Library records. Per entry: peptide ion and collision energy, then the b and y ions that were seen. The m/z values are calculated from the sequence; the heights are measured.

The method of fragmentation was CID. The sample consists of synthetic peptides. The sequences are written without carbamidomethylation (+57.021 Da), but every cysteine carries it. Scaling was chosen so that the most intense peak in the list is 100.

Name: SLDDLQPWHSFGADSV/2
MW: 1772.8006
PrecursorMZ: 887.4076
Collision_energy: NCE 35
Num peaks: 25
431.177 3 b4
448.204 1 y5
544.261 12 b5
590.275 1 b10²⁺
595.272 2 y6
672.320 23 b6
682.304 3 y7
692.320 4 b12²⁺
727.839 6 b13²⁺
729.836 3 y13²⁺
769.373 1 b7
785.352 23 b14²⁺
787.350 6 y14²⁺
819.363 15 y8
828.868 40 b15²⁺
843.892 10 y15²⁺
955.452 8 b8
1092.511 3 b9
1102.495 100 y10
1179.543 3 b10
1230.554 7 y11
1326.611 12 b11
1343.638 2 y12
1383.633 3 b12
1454.670 15 b13

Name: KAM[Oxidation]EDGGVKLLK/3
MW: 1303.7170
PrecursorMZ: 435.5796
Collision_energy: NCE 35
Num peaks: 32
130.602 9 y2²⁺
147.113 14 y1
187.144 1 y3²⁺
200.139 3 b2
251.192 3 y4²⁺
260.197 5 y2
300.726 5 y5²⁺
329.237 9 y6²⁺
347.175 3 b3
353.147 1 b7²⁺
357.747 87 y7²⁺
373.281 12 y3
402.681 6 b8²⁺
415.261 32 y8²⁺
466.729 3 b9²⁺
476.217 5 b4
479.782 3 y9²⁺
501.376 16 y4
523.271 23 b10²⁺
553.300 13 y10²⁺
579.813 49 b11²⁺
588.818 100 y11²⁺
591.244 25 b5
600.444 3 y5
648.266 3 b6
657.466 5 y6
705.287 6 b7
714.487 8 y7
804.356 10 b8
829.514 4 y8
932.451 3 b9
958.557 3 y9

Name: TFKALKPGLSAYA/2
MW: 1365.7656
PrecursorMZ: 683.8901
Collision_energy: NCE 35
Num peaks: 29
249.123 5 b2
253.118 8 y2
324.155 1 y3
377.218 8 b3
411.187 3 y4
422.258 1 b8²⁺
448.255 25 b4
460.266 2 y9²⁺
478.800 2 b9²⁺
495.785 2 y10²⁺
522.316 1 b10²⁺
524.271 7 y5
557.835 14 b11²⁺
559.832 82 y11²⁺
561.340 80 b5
581.293 8 y6
633.366 6 y12²⁺
639.366 100 b12²⁺
678.346 6 y7
689.434 9 b6
786.487 2 b7
806.441 40 y8
843.509 1 b8
919.525 44 y9
956.593 14 b9
990.562 63 y10
1043.625 6 b10
1114.662 15 b11
1118.657 13 y11

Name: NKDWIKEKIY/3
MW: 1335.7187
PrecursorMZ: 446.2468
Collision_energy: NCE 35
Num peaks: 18
182.081 50 y1
243.145 40 b2
272.629 30 b4²⁺
295.165 80 y2
329.171 10 b5²⁺
340.703 20 y5²⁺
358.172 40 b3
397.245 40 y6²⁺
423.260 70 y3
490.284 100 y7²⁺
521.788 30 b8²⁺
544.251 30 b4
547.798 90 y8²⁺
552.303 30 y4
578.330 100 b9²⁺
611.845 50 y9²⁺
657.336 20 b5
680.398 40 y5

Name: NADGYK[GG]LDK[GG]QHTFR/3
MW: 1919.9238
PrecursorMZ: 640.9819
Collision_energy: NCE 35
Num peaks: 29
186.087 2 b2
280.651 1 y4²⁺
301.114 3 b3
322.187 2 y2
358.136 1 b4
423.235 6 y3
465.749 25 y6²⁺
496.228 1 b8²⁺
521.199 3 b5
523.262 11 y7²⁺
560.294 10 y4
579.804 46 y8²⁺
617.297 4 b9²⁺
681.326 1 b10²⁺
688.353 4 y5
700.873 37 y9²⁺
749.855 3 b11²⁺
763.337 3 b6
782.405 19 y10²⁺
800.379 1 b12²⁺
810.916 55 y11²⁺
868.429 100 y12²⁺
873.913 2 b13²⁺
876.421 2 b7
903.948 13 y13²⁺
930.490 4 y6
991.448 5 b8
1045.517 1 y7
1158.601 2 y8